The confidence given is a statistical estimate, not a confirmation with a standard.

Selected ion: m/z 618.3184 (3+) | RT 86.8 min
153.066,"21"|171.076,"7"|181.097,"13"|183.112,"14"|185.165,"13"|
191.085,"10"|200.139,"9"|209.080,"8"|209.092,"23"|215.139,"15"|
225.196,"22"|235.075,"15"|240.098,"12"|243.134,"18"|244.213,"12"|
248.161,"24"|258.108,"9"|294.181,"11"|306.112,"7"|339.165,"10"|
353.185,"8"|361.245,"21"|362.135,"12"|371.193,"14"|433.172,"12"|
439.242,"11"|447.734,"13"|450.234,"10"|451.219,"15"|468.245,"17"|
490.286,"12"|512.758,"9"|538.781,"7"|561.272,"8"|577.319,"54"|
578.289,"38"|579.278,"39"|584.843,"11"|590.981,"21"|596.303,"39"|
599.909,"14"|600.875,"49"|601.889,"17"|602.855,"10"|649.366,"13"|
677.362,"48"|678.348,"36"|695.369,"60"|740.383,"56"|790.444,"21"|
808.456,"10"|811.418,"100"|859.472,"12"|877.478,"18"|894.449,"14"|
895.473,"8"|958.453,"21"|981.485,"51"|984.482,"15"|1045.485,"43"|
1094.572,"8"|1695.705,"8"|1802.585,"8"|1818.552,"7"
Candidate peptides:
* QPLEQVLSM(ox)AYSELTK 99%
Modifications: oxidation on M9
Calculated monoisotopic mass: 1851.9288 Da
Species: Entamoeba histolytica
Residues whose order the peaks leave open: Q1-E4, T15-K16
Peaks accounted for:
* 248.161 = y(2)+
* 361.245 = y(3)+
* 490.286 = y(4)+
* 577.319 = y(5)+
* 740.383 = y(6)+
* 811.418 = y(7)+
* 958.453 = y(8)+
* 1045.485 = y(9)+
* 468.245 = b(4)+
* 596.303 = b(5)+
* 695.369 = b(6)+
* 808.456 = b(7)+
* 981.485 = y(9)-CH4SO+
* 1094.572 = y(10)-CH4SO+
* 209.092 = b(2)-NH3+
* 450.234 = b(4)-H2O+
* 451.219 = b(4)-NH3+
* 578.289 = b(5)-H2O+
* 579.278 = b(5)-NH3+
* 677.362 = b(6)-H2O+
* 678.348 = b(6)-NH3+
* 790.444 = b(7)-H2O+
* 877.478 = b(8)-H2O+
* 215.139 = int. LT
* 235.075 = int. SM(ox)
* 240.098 = int. EQ-H2O
* 243.134 = int. LE
* 258.108 = int. EQ
* 306.112 = int. SM(ox)A
* 353.185 = int. LEQ-H2O
* 371.193 = int. LEQ

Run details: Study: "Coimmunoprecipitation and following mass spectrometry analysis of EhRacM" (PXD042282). Sample organism: Entamoeba histolytica HM-1:IMSS. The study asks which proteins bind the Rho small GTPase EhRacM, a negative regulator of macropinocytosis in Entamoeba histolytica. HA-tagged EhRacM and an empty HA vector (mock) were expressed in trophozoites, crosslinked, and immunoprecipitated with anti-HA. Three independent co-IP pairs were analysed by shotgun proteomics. Sample conditions: strain: HM-1:IMSS; material: trophozoites; genotype: HA-EhRacM overexpression; treatment: DSP crosslinking; medium: BIS medium; extract: anti-HA co-immunoprecipitation eluate. Proteins were digested with trypsin. The instrument in this experiment was Orbitrap Fusion Lumos.